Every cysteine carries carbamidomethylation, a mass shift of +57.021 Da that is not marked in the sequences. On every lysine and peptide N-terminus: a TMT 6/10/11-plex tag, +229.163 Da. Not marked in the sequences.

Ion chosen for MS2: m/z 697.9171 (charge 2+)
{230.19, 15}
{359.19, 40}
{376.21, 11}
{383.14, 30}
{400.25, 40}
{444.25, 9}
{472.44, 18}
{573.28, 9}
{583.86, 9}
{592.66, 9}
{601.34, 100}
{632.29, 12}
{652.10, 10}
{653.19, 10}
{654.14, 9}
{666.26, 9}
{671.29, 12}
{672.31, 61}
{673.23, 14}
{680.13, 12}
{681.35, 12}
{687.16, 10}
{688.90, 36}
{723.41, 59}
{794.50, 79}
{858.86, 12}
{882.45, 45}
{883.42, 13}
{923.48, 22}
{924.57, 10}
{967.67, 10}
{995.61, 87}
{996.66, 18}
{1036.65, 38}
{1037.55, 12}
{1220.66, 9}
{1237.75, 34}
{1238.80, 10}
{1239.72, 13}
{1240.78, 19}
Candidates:
#1 ELEAPLIPQR (prob. 99%)
Molecular formula: C60[13C]4H108N15[15N]O18 | Precursor error: +4.6 ppm | Explained intensity: 73% | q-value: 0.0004 | Source protein: Adhesion G protein-coupled receptor L2 (ADGRL2, O95490) | Species: Homo sapiens | Observed mass: 1393.820 Da | Order taken from the database: P5-L6, P8-Q9
Identified fragments:
601.34	b3
995.61	b7
794.50	y7
672.31	b4
723.41	y6
882.45	b6
400.25	y3
359.19	b1
1036.65	y9
688.90	precursor-H2O^2+
923.48	y8
996.66	b7 isotope
472.44	b2
673.23	b4 isotope
883.42	b6 isotope
1037.55	y9 isotope
924.57	y8 isotope
444.25	a2
1220.66	b9
573.28	a3

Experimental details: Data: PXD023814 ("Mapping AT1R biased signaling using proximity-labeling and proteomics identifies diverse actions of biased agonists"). Sample species: Homo sapiens. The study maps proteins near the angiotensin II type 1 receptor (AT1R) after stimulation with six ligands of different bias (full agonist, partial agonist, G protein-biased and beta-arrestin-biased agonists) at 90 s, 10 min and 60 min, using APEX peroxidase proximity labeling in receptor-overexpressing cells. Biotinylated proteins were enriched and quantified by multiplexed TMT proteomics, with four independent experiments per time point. Conditions of this sample: material: cells (streptavidin-enriched proximity-labeled proteins); genotype: doxycycline-inducible AT1R-APEX overexpression; extract: biotin-streptavidin enrichment; method: TMT multiplexed labeling, Orbitrap. Protease used: trypsin. Fragmented using CID. Expect fragment mass errors of up to 0.5 m/z.